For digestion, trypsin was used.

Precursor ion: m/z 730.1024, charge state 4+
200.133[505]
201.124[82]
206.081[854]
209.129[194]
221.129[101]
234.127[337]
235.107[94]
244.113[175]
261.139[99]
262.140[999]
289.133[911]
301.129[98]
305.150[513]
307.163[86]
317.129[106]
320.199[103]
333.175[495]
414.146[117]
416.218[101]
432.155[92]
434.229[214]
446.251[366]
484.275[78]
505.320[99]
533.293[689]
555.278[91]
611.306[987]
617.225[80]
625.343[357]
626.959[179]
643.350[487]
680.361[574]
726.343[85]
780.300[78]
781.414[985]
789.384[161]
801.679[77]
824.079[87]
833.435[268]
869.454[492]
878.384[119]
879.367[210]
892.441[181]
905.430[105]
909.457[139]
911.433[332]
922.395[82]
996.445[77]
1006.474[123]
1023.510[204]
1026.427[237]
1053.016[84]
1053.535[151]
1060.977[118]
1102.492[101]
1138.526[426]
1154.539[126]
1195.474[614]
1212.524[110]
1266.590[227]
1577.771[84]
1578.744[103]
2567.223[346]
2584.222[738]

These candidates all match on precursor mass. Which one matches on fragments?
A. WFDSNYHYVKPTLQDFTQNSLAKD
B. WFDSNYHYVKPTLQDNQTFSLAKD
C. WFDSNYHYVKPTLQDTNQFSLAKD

B fits best. A count of matched b and y ions gives 11 for A, 14 for B and 12 for C.

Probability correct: 99%
Fragment matches: 201.124 int SL, 235.107 int FS, 262.140 y(2), 301.129 int YH, 333.175 y(3), 533.293 y(5), 555.278 int PTLQD, 680.361 y(6), 781.414 y(7), 789.384 y(14)²⁺, 892.441 y(8)-NH3, 909.457 y(8), 996.445 b(16)-NH3²⁺, 1006.474 y(9)-NH3, 1023.510 y(9), 1053.016 y(18)²⁺, 1138.526 y(10), 1195.474 b(9)-NH3, 1212.524 b(9), 1266.590 y(11), 1577.771 y(14), 2567.223 b(21)-H2O, 2584.222 y(22)